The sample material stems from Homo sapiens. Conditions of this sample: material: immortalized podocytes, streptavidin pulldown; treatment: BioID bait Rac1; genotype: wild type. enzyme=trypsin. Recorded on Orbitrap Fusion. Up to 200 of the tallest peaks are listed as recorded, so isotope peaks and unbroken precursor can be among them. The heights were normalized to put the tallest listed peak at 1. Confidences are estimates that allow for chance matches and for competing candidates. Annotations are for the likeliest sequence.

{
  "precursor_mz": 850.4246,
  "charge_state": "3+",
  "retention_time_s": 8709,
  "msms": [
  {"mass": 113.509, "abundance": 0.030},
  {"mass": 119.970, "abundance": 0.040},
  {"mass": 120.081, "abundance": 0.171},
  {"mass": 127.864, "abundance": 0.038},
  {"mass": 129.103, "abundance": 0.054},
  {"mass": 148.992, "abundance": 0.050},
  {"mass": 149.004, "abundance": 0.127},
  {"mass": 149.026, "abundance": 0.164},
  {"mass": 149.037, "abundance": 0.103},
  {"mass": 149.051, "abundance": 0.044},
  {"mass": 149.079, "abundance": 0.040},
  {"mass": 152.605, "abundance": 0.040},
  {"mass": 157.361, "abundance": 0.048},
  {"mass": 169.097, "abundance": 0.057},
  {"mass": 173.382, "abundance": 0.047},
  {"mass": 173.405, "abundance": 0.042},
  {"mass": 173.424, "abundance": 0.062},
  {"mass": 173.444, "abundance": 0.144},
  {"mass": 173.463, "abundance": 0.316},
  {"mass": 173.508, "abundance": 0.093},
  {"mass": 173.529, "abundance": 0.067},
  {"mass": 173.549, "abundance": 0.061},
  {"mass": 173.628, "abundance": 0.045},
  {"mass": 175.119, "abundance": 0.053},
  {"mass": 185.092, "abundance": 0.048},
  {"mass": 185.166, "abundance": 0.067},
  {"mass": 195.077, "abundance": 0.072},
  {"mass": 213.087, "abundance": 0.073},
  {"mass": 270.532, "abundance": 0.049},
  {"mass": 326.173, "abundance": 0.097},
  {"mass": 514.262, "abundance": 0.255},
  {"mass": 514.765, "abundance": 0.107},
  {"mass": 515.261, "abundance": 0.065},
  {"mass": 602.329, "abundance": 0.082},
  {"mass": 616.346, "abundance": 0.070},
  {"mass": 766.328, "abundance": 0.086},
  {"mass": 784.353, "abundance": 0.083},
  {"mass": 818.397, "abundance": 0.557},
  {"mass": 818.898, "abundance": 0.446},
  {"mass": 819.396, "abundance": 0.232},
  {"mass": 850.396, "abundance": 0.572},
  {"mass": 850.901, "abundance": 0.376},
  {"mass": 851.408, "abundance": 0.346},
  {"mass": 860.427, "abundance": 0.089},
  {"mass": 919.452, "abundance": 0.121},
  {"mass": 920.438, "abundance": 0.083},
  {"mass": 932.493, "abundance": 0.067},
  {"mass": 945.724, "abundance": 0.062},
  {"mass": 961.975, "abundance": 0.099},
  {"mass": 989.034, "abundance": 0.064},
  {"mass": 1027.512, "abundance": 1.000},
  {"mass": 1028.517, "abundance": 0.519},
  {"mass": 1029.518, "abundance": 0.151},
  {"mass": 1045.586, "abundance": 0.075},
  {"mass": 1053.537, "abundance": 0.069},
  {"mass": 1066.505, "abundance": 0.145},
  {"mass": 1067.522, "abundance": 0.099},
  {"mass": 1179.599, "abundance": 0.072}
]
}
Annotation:
* 602.329 = y5
* 1027.512 = y9
* 514.262 = y9^2
* 616.346 = b5
* 919.452 = b8 +AAC[+58.0055]
* 1066.505 = b9 +F
* 1179.599 = b10 +L
* 129.103 = y1-H2O
* 185.166 = a2
* 120.081 = Imm-F
* 514.765 = y9^2+i
* 1028.517 = y9+i
* 1029.518 = y9+2i
Leading candidate: VLQQFAAC[+58.0055]FLETLPAQEEQTPK
Estimated confidence: 0.60
Other possibilities: another sequence or form, probability 0.40
Observed mass: 2548.252 Da